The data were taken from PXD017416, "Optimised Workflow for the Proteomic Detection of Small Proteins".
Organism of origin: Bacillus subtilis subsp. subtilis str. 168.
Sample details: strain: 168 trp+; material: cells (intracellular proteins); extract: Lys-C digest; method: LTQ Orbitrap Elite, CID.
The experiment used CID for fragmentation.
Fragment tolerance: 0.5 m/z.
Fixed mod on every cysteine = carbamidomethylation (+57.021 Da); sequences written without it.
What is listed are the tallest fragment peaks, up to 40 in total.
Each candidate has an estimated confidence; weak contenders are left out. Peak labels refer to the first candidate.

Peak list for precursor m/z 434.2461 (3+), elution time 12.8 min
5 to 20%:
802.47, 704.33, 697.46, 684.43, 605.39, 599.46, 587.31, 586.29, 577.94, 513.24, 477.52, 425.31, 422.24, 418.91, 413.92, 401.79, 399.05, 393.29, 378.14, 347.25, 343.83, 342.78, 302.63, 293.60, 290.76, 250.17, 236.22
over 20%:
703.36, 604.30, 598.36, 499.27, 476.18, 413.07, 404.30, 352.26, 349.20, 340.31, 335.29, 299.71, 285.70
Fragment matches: y_5 = 604.30, b_6 = 598.36, b_7^2 = 349.20, y_6^2 = 352.26, y_6 = 703.36, y_4 = 476.18, b_6^2 = 299.71, b_8^2 = 413.07, b_5 = 499.27, b_7-18^2 = 340.31, b_8-18^2 = 404.30, y_5 13C = 605.39, b_6 13C = 599.46, b_11^2 = 577.94, y_7^2 = 401.79, y_6 13C = 704.33, b_7 = 697.46, b_6-18^2 = 290.76, y_5^2 = 302.63, y_5-17 = 587.31, y_3 = 347.25, y_7 = 802.47, b_5^2 = 250.17, b_10^2 = 513.24, y_5-18 = 586.29
Match: TGRAIVVQEAQ[Deamidated]K [0.99]
Mods: deamidation on Q11 | Formula: C55H97N17O19 | Share of listed intensity explained: 72% | Backbone bonds with an ion: 7 of 11 | Source protein: Pyruvate dehydrogenase E1 component subunit beta (pdhB, P21882) | Location: 254-265 | Species: Bacillus subtilis | Order taken from the database: T1-I5